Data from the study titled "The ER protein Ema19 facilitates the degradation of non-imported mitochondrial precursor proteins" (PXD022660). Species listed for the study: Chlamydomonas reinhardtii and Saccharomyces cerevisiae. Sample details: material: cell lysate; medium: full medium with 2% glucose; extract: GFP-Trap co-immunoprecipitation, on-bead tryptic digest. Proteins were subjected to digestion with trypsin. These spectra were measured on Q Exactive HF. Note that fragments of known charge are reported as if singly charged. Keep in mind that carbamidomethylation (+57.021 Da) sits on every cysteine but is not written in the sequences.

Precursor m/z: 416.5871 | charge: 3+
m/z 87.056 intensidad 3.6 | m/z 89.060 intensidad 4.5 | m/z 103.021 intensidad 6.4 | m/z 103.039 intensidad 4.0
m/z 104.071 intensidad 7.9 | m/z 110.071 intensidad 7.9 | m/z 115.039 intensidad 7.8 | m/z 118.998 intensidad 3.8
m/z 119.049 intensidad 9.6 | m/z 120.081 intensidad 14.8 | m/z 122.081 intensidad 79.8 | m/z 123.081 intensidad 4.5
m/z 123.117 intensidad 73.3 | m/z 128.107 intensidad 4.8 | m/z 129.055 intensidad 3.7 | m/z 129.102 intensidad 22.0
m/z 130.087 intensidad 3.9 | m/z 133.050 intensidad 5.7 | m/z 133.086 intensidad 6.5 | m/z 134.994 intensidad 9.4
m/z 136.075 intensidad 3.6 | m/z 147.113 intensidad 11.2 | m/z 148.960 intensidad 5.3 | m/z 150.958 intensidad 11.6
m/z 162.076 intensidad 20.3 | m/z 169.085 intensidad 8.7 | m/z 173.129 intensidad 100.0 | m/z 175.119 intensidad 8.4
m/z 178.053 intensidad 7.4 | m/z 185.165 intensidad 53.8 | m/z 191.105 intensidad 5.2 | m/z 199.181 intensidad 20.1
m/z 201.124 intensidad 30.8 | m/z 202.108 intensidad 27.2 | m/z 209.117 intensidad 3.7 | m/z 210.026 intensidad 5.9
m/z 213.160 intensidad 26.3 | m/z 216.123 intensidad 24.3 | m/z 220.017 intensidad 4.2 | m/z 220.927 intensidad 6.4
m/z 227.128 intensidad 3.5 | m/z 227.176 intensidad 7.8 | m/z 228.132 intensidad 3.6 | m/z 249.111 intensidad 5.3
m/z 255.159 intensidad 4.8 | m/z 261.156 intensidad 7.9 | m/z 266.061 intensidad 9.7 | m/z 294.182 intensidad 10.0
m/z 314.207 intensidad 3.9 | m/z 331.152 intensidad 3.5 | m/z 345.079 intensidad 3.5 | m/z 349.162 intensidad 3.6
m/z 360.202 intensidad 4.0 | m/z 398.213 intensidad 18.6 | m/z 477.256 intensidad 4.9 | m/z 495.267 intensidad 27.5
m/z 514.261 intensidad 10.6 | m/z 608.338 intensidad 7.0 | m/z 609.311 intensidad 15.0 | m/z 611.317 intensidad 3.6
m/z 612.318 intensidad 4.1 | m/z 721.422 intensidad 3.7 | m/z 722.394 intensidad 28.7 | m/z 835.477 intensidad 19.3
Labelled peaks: 147.113 y1 +K | 261.156 y3 +GG | 398.213 y4 +H | 495.267 y5 +P | 609.311 y6 +N | 722.394 y7 +I | 835.477 y8 +I | 201.124 b2 +SI | 314.207 b3 +L | 129.102 y1-H2O | 130.087 y1-NH3 | 173.129 a2 | 349.162 int. NPH | 87.056 imm. N | 110.071 imm. H
Plausible peptides: {"SILVIINPHGGK": "99%"}
PTMs: none
Molecular formula: C57H98N16O15
Monoisotopic mass: 1246.7398 Da
Cleavages seen: 9 of 11
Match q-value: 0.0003
Protein: Sphingoid long chain base kinase 4 (LCB4, Q12246)
Residues: 228-239
Protein's organism: Saccharomyces cerevisiae
Measured neutral mass: 1246.739 Da